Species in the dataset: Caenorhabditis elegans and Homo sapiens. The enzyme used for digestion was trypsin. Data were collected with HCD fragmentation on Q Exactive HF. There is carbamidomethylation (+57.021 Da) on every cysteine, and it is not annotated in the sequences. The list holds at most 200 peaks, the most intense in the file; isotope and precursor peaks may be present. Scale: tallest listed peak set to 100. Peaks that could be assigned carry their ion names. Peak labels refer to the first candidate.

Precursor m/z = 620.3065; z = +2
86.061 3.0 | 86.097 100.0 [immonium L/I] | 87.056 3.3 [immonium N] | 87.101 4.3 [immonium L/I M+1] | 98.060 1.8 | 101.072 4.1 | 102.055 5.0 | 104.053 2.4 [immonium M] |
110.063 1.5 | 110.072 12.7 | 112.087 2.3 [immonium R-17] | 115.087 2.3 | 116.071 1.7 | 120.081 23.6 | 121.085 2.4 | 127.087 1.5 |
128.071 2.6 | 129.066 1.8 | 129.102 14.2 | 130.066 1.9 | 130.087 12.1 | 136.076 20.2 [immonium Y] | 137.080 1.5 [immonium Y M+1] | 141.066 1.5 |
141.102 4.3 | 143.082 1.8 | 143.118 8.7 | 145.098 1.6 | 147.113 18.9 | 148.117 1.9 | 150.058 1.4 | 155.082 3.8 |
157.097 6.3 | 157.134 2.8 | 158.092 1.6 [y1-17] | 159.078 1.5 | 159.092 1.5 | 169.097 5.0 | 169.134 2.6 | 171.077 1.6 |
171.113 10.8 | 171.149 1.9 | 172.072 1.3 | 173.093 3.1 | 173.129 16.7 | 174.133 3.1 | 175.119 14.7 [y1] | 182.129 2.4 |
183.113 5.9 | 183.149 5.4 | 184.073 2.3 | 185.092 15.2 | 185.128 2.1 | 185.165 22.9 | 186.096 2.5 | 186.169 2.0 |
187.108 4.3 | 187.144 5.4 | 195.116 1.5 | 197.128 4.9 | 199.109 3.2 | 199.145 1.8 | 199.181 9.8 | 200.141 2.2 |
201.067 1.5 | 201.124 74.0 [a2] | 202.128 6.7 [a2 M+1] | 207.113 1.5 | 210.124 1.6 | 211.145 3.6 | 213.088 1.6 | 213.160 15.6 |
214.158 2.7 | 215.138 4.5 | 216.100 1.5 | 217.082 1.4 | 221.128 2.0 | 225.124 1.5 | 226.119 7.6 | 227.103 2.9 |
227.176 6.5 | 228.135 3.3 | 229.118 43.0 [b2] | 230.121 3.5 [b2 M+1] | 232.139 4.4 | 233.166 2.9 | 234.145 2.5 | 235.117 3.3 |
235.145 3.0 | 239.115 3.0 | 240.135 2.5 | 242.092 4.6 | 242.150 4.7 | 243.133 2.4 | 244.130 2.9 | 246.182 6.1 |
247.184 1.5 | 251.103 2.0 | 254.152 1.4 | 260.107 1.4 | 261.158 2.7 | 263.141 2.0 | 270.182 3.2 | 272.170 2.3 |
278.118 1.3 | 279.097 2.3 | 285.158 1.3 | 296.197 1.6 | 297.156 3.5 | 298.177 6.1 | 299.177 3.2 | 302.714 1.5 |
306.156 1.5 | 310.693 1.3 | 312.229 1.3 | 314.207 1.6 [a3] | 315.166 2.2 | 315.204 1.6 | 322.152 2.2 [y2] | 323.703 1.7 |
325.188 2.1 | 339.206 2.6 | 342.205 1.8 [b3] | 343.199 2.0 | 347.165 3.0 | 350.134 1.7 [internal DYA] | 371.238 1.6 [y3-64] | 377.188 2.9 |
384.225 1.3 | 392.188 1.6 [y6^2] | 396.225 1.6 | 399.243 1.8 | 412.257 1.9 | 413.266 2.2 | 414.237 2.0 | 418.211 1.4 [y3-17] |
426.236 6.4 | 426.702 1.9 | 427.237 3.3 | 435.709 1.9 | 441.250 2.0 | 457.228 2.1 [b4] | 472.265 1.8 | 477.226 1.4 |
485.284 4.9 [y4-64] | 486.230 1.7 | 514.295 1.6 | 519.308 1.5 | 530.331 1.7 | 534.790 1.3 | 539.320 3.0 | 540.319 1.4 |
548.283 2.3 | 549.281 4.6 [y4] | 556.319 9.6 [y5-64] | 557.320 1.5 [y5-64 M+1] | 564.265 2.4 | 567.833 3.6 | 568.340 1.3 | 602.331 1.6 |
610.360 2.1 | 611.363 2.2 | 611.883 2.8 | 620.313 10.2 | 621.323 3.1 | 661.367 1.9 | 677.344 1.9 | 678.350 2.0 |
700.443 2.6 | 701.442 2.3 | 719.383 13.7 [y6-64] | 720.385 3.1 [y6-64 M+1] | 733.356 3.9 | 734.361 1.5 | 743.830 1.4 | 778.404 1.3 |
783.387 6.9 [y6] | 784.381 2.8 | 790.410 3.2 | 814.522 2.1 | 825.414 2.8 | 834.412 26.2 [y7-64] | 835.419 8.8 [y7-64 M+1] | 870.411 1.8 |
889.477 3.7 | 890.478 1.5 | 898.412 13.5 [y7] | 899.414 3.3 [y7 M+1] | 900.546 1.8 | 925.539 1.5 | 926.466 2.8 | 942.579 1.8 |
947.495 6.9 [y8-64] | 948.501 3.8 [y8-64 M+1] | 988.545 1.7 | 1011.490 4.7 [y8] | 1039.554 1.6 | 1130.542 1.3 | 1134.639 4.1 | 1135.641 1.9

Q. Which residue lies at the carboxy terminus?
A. Arginine, symbol R.

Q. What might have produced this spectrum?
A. DLIDYANIM(+15.99)R
Reliability: 99%

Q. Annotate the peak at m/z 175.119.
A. The ion y1 gives the peak at m/z 175.119; it corresponds to the last residue (R), charge 1+.

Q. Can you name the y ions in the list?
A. y1, y2, y4, y6, y7 and y8.

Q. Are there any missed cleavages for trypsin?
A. There are none.

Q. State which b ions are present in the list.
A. b2, b3 and b4.